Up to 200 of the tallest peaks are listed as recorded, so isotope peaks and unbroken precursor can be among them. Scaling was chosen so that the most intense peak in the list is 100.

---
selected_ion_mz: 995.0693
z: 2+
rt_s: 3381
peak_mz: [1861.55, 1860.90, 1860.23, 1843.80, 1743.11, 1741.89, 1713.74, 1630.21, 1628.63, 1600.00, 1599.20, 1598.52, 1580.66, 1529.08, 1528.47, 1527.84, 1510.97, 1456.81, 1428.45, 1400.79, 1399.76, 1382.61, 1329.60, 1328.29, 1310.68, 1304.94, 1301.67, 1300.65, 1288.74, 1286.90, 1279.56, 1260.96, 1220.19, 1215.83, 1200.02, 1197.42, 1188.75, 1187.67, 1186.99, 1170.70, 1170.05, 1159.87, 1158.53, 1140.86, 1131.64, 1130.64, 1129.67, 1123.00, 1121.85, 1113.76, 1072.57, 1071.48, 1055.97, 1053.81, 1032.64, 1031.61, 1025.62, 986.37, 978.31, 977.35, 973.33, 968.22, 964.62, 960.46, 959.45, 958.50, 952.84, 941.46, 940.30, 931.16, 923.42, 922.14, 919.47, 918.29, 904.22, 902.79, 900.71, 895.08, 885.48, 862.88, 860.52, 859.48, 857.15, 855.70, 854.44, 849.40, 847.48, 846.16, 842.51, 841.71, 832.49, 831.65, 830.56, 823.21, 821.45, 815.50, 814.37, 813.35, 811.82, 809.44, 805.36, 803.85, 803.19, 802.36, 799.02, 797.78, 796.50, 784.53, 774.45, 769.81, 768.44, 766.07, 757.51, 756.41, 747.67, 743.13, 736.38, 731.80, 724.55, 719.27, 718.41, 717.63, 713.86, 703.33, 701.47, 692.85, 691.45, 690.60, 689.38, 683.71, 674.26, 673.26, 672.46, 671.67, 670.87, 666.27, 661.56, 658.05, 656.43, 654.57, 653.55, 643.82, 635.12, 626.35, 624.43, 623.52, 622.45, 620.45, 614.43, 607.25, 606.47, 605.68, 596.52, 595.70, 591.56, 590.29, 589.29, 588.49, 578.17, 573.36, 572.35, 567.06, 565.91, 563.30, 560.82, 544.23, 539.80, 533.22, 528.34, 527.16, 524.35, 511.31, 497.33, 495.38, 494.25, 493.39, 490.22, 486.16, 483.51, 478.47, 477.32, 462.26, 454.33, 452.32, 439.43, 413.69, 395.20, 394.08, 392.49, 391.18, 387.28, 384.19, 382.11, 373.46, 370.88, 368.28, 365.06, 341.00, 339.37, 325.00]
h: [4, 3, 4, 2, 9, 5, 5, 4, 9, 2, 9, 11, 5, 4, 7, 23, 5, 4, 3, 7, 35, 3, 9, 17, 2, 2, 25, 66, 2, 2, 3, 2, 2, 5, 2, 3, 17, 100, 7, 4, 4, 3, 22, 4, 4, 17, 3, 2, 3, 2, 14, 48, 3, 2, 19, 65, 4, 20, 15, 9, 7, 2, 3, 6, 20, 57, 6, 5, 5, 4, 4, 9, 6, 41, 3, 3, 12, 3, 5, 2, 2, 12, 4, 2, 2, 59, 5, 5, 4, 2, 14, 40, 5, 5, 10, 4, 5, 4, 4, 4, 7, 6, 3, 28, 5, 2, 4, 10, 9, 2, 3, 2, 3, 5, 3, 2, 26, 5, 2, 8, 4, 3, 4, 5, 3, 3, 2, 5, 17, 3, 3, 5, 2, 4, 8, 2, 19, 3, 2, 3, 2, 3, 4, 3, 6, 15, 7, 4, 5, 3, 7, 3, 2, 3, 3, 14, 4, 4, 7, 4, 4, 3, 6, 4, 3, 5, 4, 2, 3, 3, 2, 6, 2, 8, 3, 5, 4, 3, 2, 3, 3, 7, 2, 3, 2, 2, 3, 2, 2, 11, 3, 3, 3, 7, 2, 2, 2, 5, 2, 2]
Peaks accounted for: [(391.18, "b3"), (590.29, "b5 or y5"), (689.38, "b6"), (756.41, "y7-H2O"), (774.45, "y7"), (784.53, "b7-H2O"), (802.36, "b7"), (803.19, "b7 13C"), (831.65, "y8"), (832.49, "y8 13C"), (859.48, "b8"), (860.52, "b8 13C"), (918.29, "y9"), (919.47, "y9 13C"), (922.14, "b18 2+ or y18-H2O 2+"), (941.46, "b9-NH3"), (958.50, "b9"), (959.45, "b9 13C"), (986.37, "p-H2O 2+"), (1031.61, "y10"), (1032.64, "y10 13C"), (1071.48, "b10"), (1072.57, "b10 13C"), (1130.64, "y11"), (1131.64, "y11 13C"), (1158.53, "b11"), (1187.67, "y12"), (1188.75, "y12 13C"), (1300.65, "y13"), (1301.67, "y13 13C"), (1310.68, "b13-H2O"), (1399.76, "y14 or b14"), (1527.84, "y15 or b15"), (1741.89, "b17")]
ID: KFDAQVLGVLSGIAQTLTK 99%
Mods: none
Chemical formula: C90H153N23O27
Bond coverage: 9 of 18
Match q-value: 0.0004
Protein: Adenylosuccinate lyase (purB, A0A1F2PH19)
Taxon: Acetobacterium wieringae
Observed mass: 1988.124 Da
Order not fixed by the main ion series: K1-D3, A4-V6, I13-L17, T18-K19

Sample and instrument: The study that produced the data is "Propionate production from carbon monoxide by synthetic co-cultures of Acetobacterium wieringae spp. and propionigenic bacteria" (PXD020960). The study's record names Acetobacterium wieringae and Anaerotignum neopropionicum DSM 3847. Sample conditions: strain: Acetobacterium wieringae strain JM + Anaerotignum neopropionicum DSM 3847; material: cell pellet; treatment: carbon monoxide with 20 mM acetate; medium: basal medium with 1 mM formate, 0.1 g/L yeast extract, 20 mM acetate, CO/N2/CO2 (50:30:20) headspace; time: day 4; extract: SDS lysate, in-gel trypsin digest; fraction: gel slice 2. Proteins were proteolysed with trypsin. Instrument and fragmentation method: LTQ Orbitrap, CID. The fragment scans are low resolution (about ±0.5 m/z).